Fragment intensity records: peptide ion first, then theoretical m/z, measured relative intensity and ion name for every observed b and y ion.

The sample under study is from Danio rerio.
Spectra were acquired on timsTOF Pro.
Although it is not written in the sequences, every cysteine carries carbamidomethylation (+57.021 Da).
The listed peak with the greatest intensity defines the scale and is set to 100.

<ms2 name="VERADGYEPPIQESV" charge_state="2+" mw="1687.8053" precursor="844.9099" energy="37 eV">
<Mz>205.118 334.161 385.219 456.257 462.219 571.283 575.304 628.305 672.356 769.409 791.368 898.452 920.411 1017.464 1114.516 1118.536 1227.600 1355.659</Mz>
<intensity>10 13 13 17 37 14 21 8 13 100 12 7 13 10 13 13 3 17</intensity>
<assignment>"y2+" "y3+" "b3+" "b4+" "y4+" "b5+" "y5+" "b6+" "y6+" "y7+" "b7+" "y8+" "b8+" "b9+" "b10+" "y10+" "b11+" "b12+"</assignment>
</ms2>

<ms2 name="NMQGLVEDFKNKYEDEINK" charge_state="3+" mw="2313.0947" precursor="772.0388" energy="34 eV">
<Mz>246.091 261.156 374.149 503.282 618.309 714.362 747.352 771.875 772.366 836.397 885.931 887.393 910.415 942.473 970.938 970.984 1027.480 1035.013 1038.510 1084.502 1152.553</Mz>
<intensity>57 31 32 67 57 15 14 12 93 36 100 83 42 12 67 42 58 49 33 31 33</intensity>
<assignment>"b2+" "y2+" "b3+" "y4+" "y5+" "y11++" "y6+" "y12++" "b7+" "y13++" "y14++" "b8+" "y7+" "y15++" "b16++" "y16++" "b17++" "y17++" "y8+" "b18++" "y9+"</assignment>
</ms2>

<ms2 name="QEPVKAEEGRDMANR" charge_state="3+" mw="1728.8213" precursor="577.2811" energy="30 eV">
<Mz>258.108 289.162 355.161 360.199 410.198 454.230 474.719 491.239 539.241 574.759 606.266 638.807 688.341 736.867 801.389 819.389 911.447</Mz>
<intensity>41 16 10 6 36 11 55 26 30 54 15 67 99 100 23 25 16</intensity>
<assignment>"b2+" "y2+" "b3+" "y3+" "y7++" "b4+" "y8++" "y4+" "y9++" "y10++" "y5+" "y11++" "y12++" "y13++" "y14++" "y7+" "b8+"</assignment>
</ms2>

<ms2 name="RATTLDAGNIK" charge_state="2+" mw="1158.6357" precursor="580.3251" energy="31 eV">
<Mz>260.197 329.193 374.240 430.241 431.261 502.298 543.325 617.325 658.352 729.389 730.409 786.410 900.453 932.505 1013.537</Mz>
<intensity>23 30 54 20 25 19 33 19 100 47 44 38 35 5 12</intensity>
<assignment>"y2+" "b3+" "y3+" "b4+" "y4+" "y5+" "b5+" "y6+" "b6+" "b7+" "y7+" "b8+" "b9+" "y9+" "b10+"</assignment>
</ms2>